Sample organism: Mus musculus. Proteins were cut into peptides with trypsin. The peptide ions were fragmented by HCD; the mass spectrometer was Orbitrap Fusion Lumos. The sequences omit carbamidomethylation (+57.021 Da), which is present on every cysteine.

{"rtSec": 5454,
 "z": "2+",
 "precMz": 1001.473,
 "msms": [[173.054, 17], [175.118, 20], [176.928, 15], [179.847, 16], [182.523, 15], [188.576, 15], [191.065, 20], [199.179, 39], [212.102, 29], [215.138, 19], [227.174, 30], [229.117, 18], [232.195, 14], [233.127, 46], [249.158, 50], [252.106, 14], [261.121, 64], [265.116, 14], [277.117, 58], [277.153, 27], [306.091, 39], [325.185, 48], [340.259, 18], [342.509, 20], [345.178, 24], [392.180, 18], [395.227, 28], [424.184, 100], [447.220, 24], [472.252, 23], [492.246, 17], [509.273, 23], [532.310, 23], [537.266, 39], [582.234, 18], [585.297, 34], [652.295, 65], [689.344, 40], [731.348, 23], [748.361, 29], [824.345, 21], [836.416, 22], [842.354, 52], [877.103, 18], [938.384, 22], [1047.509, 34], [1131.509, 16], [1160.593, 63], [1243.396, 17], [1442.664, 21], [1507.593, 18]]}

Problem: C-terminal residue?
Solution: D, that is, aspartate.

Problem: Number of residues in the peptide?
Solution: 17 amino acid residues.

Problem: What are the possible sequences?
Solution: FELGLEFPNLPYYIDGD
Reliability: 99%
Alternative assignments: none close

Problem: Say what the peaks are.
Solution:
mz,ion
191.065,y2
306.091,y3
582.234,y5
842.354,y7
277.117,b2
447.220,b4
689.344,b6
836.416,b7
1047.509,b9
1160.593,b10
173.054,y2-H2O
824.345,y7-H2O
325.185,int(PNL)
392.180,int(YID)
424.184,int(PYY)
472.252,int(FPNL)
537.266,int(LPYY)
585.297,int(PNLPY)
652.295,int(PYYID)
748.361,int(PNLPYY)

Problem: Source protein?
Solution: Glutathione S-transferase class-mu 26 kDa isozyme (P08515, Schistosoma japonicum), residues 46 to 62.